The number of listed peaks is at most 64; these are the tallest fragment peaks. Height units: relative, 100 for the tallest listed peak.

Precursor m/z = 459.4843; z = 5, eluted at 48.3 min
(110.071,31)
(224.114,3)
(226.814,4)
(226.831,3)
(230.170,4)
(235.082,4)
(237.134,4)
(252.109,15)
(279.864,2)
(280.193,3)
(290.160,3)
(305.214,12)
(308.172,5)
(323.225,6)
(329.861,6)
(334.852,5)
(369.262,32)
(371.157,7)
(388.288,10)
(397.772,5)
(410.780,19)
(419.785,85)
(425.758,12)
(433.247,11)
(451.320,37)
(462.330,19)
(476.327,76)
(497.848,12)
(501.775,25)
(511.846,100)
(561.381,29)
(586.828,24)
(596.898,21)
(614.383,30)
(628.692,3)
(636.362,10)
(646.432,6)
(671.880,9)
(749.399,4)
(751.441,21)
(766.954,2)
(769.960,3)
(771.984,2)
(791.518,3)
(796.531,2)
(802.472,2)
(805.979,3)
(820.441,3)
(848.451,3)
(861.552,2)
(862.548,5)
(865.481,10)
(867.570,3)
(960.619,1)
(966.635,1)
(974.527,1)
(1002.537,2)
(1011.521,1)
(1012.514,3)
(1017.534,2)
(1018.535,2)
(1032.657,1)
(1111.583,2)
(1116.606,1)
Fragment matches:
110.07,immonium H
224.11,HN-CO internal
237.13,VH internal
252.11,HN internal
305.21,tag ion
308.17,AVH internal
334.85,y5+++
369.26,b1++
410.78,b2-H2O++
419.79,b2++
433.25,y4++
451.32,y1
476.33,b3++
501.78,y5++
511.85,b4++
561.38,b5++
586.83,y7++
596.90,b6++
614.38,y2
636.36,y8++
646.43,b7++
671.88,y9++
751.44,y3
771.98,b9++
848.45,y4-NH3
865.48,y4
1002.54,y5
Sequence: [TMTpro]-K[TMTpro]TLAVAVHNHYK[TMTpro] (0.99)
Modifications: a TMTpro tag on the N-terminus, a TMTpro tag on K1 and a TMTpro tag on K12
Error: -1.6 ppm
Backbone bonds with an ion: 11 of 11
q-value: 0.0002
Protein: ATP-dependent Clp protease ATP-binding subunit ClpX (clpX, Q6MH12)
Residues: 83-94
Precursor neutral mass: 2292.385 Da
Order not shown by the fragments: none

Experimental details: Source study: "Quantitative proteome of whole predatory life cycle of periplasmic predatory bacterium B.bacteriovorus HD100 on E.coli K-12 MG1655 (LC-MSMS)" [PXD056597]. The material is from Bdellovibrio bacteriovorus HD100. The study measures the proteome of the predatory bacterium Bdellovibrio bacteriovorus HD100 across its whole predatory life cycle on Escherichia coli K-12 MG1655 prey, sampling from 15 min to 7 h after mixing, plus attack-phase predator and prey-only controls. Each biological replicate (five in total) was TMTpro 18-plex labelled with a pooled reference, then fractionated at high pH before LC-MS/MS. Experimental condition: strain: HD100 and K-12 MG1655; material: cell pellet; genotype: wild type; medium: Ca/HEPES buffer. Enzyme used for proteolysis: trypsin. Measured on Orbitrap Fusion Lumos.